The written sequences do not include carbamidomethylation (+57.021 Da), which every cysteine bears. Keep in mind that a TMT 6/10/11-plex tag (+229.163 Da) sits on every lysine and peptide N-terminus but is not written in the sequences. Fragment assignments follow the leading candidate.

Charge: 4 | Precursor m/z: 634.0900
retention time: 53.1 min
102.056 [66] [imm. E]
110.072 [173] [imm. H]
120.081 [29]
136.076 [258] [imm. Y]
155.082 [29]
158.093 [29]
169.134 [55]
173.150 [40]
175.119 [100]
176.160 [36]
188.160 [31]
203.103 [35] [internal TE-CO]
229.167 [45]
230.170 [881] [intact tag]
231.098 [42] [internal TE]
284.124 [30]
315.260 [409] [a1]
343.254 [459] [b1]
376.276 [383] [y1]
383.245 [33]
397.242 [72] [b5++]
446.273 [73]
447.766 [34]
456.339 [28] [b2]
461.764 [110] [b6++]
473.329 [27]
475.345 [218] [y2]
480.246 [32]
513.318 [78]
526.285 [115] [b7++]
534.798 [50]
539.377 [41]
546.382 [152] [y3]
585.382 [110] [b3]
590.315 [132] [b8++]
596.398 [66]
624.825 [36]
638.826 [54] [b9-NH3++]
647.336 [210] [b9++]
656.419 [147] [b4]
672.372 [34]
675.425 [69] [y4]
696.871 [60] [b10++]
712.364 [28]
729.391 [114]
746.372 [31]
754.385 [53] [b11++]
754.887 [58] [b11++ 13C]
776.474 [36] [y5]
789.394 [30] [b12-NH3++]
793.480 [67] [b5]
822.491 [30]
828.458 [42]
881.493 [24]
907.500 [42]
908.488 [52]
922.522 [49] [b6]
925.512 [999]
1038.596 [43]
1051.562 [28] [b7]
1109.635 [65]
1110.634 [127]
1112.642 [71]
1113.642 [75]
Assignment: LLEAHEEQNVDSYTEAVK
How sure: 0.99
Could also be: none
PTMs: only the fixed ones
Calculated monoisotopic mass: 2532.3113 Da
Precursor error: +7.7 ppm
Explained intensity: 63%
Backbone bonds with an ion: 16 of 17
Source protein: Alpha-soluble NSF attachment protein (Napa, Q9DB05)
Location: 247-264
Likely interfering peptide: IPVGPETLGR (2+, m/z 634.38): y1 175.119, y4 446.273, b3 539.377, b4 596.398, y6 672.372, y7 729.391, b6 822.491, y8 828.458, y9 925.512

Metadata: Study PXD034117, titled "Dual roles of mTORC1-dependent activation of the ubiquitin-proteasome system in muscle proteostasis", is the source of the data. The sample was taken from Mus musculus. Sample details: material: skeletal muscle. The proteins were cleaved with trypsin. The instrument in this experiment was Q Exactive HF.